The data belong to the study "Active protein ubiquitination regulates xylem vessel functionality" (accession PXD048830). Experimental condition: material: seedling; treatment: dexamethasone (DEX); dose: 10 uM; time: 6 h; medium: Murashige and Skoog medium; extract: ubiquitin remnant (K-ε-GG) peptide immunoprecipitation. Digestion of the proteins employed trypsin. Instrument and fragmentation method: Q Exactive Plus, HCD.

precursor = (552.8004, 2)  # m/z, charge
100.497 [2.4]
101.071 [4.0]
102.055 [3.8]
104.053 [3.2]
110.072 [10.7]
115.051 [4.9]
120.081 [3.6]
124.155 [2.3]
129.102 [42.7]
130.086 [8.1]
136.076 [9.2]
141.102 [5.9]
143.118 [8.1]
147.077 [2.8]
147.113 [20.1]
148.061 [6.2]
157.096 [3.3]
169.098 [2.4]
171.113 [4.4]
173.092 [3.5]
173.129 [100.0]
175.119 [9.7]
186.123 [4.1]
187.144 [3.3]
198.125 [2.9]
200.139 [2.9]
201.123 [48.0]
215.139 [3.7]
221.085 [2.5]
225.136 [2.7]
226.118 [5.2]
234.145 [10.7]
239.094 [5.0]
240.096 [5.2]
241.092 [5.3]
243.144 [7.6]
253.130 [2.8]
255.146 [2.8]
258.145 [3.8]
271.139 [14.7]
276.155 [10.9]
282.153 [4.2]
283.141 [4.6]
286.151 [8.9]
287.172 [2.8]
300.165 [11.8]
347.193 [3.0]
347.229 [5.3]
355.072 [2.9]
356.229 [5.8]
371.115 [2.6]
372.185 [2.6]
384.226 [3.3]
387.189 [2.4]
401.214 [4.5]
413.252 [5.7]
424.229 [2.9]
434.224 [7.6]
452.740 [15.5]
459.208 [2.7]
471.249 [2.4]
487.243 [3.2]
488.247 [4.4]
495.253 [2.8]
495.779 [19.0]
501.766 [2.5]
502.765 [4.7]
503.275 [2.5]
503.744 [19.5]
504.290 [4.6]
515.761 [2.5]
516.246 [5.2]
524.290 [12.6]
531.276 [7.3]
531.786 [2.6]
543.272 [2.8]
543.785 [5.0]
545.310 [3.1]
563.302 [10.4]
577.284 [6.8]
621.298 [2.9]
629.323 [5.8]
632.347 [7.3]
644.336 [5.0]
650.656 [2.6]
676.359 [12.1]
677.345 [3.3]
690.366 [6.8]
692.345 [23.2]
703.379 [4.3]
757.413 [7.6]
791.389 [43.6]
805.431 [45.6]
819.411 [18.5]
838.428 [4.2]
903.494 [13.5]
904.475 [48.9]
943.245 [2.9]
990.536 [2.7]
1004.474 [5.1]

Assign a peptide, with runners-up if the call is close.
GK(gg)IESELSK, probability 99%

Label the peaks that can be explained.
102.06 imm. E, 129.10 y1-18, 130.09 y1-17, 147.11 y1, 234.15 y2, 282.15 y5^2, 283.14 b2-17, 300.17 b2, 347.23 y3, 413.25 b3, 524.29 y8^2, 543.79 prec-18^2, 563.30 y5, 629.32 b5, 692.35 y6, 805.43 y7